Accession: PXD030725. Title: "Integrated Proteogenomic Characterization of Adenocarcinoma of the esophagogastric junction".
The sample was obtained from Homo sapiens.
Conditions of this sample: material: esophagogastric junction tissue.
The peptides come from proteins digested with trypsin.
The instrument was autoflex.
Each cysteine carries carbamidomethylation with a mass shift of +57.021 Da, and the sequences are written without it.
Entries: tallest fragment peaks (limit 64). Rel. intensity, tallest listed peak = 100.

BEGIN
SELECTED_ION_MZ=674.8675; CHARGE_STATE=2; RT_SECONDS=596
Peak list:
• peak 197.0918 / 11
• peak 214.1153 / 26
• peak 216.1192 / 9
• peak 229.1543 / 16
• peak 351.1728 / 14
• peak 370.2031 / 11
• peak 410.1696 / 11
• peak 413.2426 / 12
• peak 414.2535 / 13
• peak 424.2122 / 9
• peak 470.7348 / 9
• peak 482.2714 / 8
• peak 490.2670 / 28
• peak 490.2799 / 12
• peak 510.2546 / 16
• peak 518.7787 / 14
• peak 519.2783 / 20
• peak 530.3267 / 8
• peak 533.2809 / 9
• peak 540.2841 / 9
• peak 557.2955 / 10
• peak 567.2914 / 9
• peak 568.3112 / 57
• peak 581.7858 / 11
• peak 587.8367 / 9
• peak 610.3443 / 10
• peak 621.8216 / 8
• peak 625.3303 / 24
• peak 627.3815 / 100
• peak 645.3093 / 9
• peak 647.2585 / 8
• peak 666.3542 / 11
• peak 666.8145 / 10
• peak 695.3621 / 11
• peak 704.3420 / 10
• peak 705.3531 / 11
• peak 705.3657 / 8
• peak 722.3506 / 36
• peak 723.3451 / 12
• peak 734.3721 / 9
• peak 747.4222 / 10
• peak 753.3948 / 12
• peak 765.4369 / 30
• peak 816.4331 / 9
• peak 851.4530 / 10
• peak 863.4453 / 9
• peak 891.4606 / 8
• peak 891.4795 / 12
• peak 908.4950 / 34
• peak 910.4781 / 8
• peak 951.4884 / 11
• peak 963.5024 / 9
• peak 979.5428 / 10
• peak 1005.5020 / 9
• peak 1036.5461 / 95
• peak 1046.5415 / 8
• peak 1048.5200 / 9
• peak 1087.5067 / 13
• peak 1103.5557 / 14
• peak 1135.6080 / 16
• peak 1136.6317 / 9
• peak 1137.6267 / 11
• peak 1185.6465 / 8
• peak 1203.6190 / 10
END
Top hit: VNVGAGSHPNK[Acetyl]VK
Posterior probability: 90%
Modifications: acetylation on K11; Molecular formula: C58H97N19O18; Mass error: -4.0 ppm; Explained intensity: 59%; Cleavages seen: 9 of 12; Taxon: Homo sapiens; Observed mass: 1347.720 Da; Stretches of unproven order: S7-H8, N10-K11, V12-K13
Peak labels: 530.3267 is y4 | 627.3815 is y5 | 851.4530 is y7 | 908.4950 is y8 | 979.5428 is y9 | 490.2670 is y9^2+ | 1036.5461 is y10 | 518.7787 is y10^2+ | 1135.6080 is y11 | 568.3112 is y11^2+ | 625.3303 is y12^2+ | 214.1153 is b2 | 370.2031 is b4 | 722.3506 is b8 | 1103.5557 is b11 | 229.1543 is y2-NH3 | 610.3443 is y5-NH3 | 747.4222 is y6-NH3 | 891.4606 is y8-NH3 | 510.2546 is y10-NH3^2+ | 197.0918 is b2-NH3 | 424.2122 is b5-NH3 | 567.2914 is b7-H2O | 704.3420 is b8-H2O | 666.3542 is prec-NH3^2+